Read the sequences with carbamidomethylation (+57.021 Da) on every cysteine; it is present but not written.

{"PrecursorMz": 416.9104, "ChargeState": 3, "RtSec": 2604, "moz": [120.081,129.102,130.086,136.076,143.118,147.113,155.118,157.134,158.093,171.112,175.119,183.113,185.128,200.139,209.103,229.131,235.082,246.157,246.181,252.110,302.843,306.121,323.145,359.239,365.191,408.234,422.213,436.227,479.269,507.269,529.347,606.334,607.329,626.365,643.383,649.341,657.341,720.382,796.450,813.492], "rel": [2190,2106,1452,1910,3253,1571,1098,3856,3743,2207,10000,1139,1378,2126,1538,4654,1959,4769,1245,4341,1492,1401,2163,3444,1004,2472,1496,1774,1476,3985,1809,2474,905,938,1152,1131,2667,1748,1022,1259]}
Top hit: ALNHAVNLGIAR
Chance of being right: 99%
Chemical formula: C54H93N19O15 | Calculated monoisotopic mass: 1247.7099 Da | Error: -0.4 ppm | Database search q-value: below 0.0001 | Neutral mass: 1247.709 Da | Stretches of unproven order: A1-L2, N3-H4, L8-G9
Fragment ions:
175.119 → y1
246.157 → y2
359.239 → y3
529.347 → y5
643.383 → y6
813.492 → y8
185.128 → b2
436.227 → b4
507.269 → b5
606.334 → b6
720.382 → b7
158.093 → y1-NH3
229.131 → y2-NH3
626.365 → y6-NH3
408.234 → b8-H2O 2+
157.134 → a2
479.269 → a5
143.118 → int(AV-CO)
171.112 → int(AV)
209.103 → int(HA)
252.110 → int(NH)
323.145 → int(NHA)
365.191 → int(LNH)
422.213 → int(NHAV)

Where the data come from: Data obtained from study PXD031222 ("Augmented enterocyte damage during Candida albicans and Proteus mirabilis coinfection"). Species in the dataset: Candida albicans and Proteus mirabilis HI4320. Proteins were subjected to digestion with trypsin. The mass spectrometer was Q Exactive HF.